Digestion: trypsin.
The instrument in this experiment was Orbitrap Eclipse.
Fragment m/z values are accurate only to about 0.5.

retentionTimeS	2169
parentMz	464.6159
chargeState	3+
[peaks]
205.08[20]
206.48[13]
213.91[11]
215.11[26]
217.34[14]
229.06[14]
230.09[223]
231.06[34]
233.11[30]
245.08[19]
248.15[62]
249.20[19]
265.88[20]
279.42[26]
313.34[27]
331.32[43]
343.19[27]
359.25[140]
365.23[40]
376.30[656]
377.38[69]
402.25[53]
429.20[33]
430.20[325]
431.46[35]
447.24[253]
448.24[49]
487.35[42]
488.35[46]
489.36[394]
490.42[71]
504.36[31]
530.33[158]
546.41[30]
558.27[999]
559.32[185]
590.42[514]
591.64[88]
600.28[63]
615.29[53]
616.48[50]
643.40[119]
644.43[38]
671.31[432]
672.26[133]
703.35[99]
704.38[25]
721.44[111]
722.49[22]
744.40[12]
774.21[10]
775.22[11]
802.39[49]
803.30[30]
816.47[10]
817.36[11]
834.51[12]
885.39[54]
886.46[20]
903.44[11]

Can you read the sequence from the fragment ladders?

The uncharged mass of the precursor at m/z 464.6159 (3+) is 1390.826 Da.

Reading from the C-terminal end, the y series starts at water plus a proton (19.018):
y1 376.30: +357.28 = K(+229.16)
y2 489.36: +113.06 = L/I
y3 590.42: +101.06 = T
y4 721.44: +131.02 = M
y5 834.51: +113.07 = L/I
From: last y ion; to: whole peptide (MH+); difference: 557.32 = a gap of unknown composition

b series, N-terminal end first, starting from the mass of a proton (1.007):
b1 359.25: +358.24 = E with the terminal +229.16
b2 430.20: +70.95 = A
b3 558.27: +128.07 = Q
b4 671.31: +113.04 = L/I
b5 802.39: +131.08 = M
b6 903.44: +101.05 = T
How far from the last b ion to MH+ minus water? 470.38 = a gap consistent with K(+229.16) + L/I

[TMT6plex]-EAQLMTLK[TMT6plex] matches; calculated mass 1390.826 Da. The mass differences alone cannot distinguish L from I.

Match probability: 0.99
Peak assignments:
m/z 359.25: b1
m/z 376.30: y1
m/z 377.38: y1 iso1
m/z 430.20: b2
m/z 489.36: y2
m/z 490.42: y2 iso1
m/z 530.33: a3
m/z 558.27: b3
m/z 559.32: b3 iso1
m/z 590.42: y3
m/z 643.40: a4
m/z 671.31: b4
m/z 672.26: b4 iso1
m/z 703.35: y4-H2O
m/z 721.44: y4
m/z 722.49: y4 iso1
m/z 802.39: b5
m/z 803.30: b5 iso1
m/z 834.51: y5
m/z 903.44: b6